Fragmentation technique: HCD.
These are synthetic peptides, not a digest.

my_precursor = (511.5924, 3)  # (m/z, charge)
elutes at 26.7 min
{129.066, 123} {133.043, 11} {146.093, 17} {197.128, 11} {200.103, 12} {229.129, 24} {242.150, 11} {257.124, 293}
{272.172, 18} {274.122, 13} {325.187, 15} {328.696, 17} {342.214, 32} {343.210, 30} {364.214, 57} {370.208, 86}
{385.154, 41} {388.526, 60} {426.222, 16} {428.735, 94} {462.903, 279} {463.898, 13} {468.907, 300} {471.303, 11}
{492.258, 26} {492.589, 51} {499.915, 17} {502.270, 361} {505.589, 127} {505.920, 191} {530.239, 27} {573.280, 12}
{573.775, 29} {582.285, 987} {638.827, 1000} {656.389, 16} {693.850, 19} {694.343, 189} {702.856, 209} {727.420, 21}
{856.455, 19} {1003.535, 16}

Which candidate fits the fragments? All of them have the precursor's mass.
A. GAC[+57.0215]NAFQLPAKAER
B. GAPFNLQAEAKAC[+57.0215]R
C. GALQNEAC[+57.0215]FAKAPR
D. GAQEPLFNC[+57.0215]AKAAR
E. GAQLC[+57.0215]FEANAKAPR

GAQLC[+57.0215]FEANAKAPR, listed as E. b and y ions that find a matching peak: 2 for A, 2 for B, 8 for C, 4 for D and 18 for E.

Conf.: 0.99
Labelled peaks:
129.066	b2
133.043	Imm-C(cam)
200.103	int(AQ)
229.129	a3
242.150	int(QL)
257.124	b3
272.172	y2
274.122	int(LC[+57.0215])
328.696	y6^2+
342.214	a4
343.210	y3
364.214	y7^2+
370.208	b4
426.222	y11^3+
428.735	y8^2+
468.907	y12^3+
471.303	y4
492.589	y13^3+
502.270	y9^2+
505.589	precursor-18^3+
505.920	precursor-17^3+
530.239	b5
573.280	y10-18^2+
573.775	y10-17^2+
582.285	y10^2+
638.827	y11^2+
656.389	y6
693.850	y12-18^2+
694.343	y12-17^2+
702.856	y12^2+
727.420	y7
856.455	y8
1003.535	y9